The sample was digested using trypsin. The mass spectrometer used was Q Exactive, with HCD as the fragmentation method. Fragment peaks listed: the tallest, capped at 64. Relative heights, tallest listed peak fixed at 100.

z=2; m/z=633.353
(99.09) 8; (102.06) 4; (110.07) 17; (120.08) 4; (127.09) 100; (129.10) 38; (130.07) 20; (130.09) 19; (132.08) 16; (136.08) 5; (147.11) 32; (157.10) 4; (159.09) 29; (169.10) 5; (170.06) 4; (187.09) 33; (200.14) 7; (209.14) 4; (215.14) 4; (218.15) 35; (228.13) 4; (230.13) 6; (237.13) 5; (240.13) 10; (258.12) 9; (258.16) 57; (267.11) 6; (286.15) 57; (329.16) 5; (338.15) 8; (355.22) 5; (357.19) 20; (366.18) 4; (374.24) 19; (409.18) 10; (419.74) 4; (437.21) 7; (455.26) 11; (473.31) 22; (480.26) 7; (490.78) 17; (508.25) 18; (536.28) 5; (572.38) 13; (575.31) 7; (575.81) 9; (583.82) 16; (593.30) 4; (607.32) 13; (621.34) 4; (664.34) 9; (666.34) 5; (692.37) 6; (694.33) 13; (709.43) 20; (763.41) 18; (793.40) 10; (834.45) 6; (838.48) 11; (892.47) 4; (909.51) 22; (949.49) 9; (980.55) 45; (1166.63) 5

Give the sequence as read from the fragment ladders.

Precursor neutral mass is 1264.691 Da (m/z 633.353, charge state 2+).

y ladder from the C-terminus, baseline water + proton = 19.018:
y1 147.11: +128.09 = K
y2 218.15: +71.04 = A
y? 374.24: +156.09 = a gap that could be R, or G + V
y? 473.31: +99.07 = V
y? 572.38: +99.07 = V
y? 709.43: +137.05 = H
y? 838.48: +129.05 = E
y? 909.51: +71.03 = A
y? 980.55: +71.04 = A
y? 1166.63: +186.08 = W
Last y -> MH+ (whole peptide): 99.07 = V

b ions, from the N-terminus, starting at a proton (1.007):
b2 286.15: +285.14 = a gap that could be E + R, or V + W
b3 357.19: +71.04 = A
b? 694.33: +337.14 = a stretch that the mass alone does not identify
b? 793.40: +99.07 = V
b? 892.47: +99.07 = V
b? 949.49: +57.02 = G
Delta (MH+ - H2O - last b): 298.20 = a stretch that the mass alone does not identify

b 949.49 plus y 218.15 differs from the neutral mass plus two protons by 99.07 = V

The match is the peptide VWAAEHVVGVAK. Its calculated mass is 1264.693 Da.

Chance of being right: 0.99
Fragment annotation: 102.06 = Imm-E, 110.07 = Imm-H, 129.10 = y1-H2O, 130.09 = y1-NH3, 147.11 = y1, 157.10 = int. VG, 159.09 = Imm-W, 200.14 = y2-H2O, 209.14 = int. HV-CO, 218.15 = y2, 228.13 = int. GVA, 230.13 = int. WA-CO, 237.13 = int. HV, 258.12 = int. WA, 258.16 = a2, 267.11 = int. EH, 286.15 = b2, 329.16 = int. WAA, 338.15 = int. AEH, 355.22 = y7 2+, 357.19 = b3, 366.18 = int. EHV, 374.24 = y4, 409.18 = int. AAEH, 419.74 = y8 2+, 437.21 = int. AEHV, 455.26 = y9 2+, 473.31 = y5, 490.78 = y10 2+, 572.38 = y6, 575.31 = y11-NH3 2+, 575.81 = y11-NH3 2+ isotope, 583.82 = y11 2+, 666.34 = a6, 694.33 = b6, 709.43 = y7, 793.40 = b7, 838.48 = y8, 892.47 = b8, 909.51 = y9, 949.49 = b9, 980.55 = y10, 1166.63 = y11